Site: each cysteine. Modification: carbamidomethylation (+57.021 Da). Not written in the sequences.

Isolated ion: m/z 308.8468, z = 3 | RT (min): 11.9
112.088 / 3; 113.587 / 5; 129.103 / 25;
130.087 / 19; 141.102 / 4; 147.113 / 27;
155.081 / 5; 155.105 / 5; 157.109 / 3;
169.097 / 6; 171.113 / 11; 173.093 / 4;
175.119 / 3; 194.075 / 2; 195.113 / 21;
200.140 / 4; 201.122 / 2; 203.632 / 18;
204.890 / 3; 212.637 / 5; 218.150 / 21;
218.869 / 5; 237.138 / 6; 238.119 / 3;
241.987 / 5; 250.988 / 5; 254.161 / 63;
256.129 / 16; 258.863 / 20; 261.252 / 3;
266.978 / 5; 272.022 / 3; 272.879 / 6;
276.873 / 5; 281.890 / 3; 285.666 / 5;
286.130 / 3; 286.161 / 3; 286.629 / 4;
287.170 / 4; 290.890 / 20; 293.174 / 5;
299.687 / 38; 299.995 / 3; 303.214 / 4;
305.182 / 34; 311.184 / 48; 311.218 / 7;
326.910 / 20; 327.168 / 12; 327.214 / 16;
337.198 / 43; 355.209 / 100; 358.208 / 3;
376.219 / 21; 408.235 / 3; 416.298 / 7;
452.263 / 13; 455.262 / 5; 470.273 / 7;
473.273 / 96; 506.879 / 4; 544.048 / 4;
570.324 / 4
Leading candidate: RPTPPASAK, probability 99%
Cleavages seen: 7 of 8 | From protein: Voltage-dependent L-type calcium channel subunit beta-1 (CACNB1, Q02641) | Residues: 203-211 | Taxon: Homo sapiens | Observed mass: 923.519 Da | Residues whose order the peaks leave open: R1-P2
Labelled peaks:
112.088	R-NH3 immonium
129.103	y1-H2O
130.087	y1-NH3
141.102	PA-CO internal
147.113	y1
169.097	PA internal
195.113	PP internal
200.140	y2-H2O
201.122	y2-NH3
218.150	y2
237.138	y5++
238.119	PAS-H2O internal
254.161	b2
256.129	PAS internal
285.666	y6++
287.170	y3-H2O
305.182	y3
327.168	PASA internal
327.214	a3
337.198	b3-H2O
355.209	b3
358.208	y4-H2O
376.219	y4
452.263	b4
455.262	y5-H2O
473.273	y5
570.324	y6

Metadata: This one is from Homo sapiens. Proteolysis: trypsin. Dissociation method: HCD.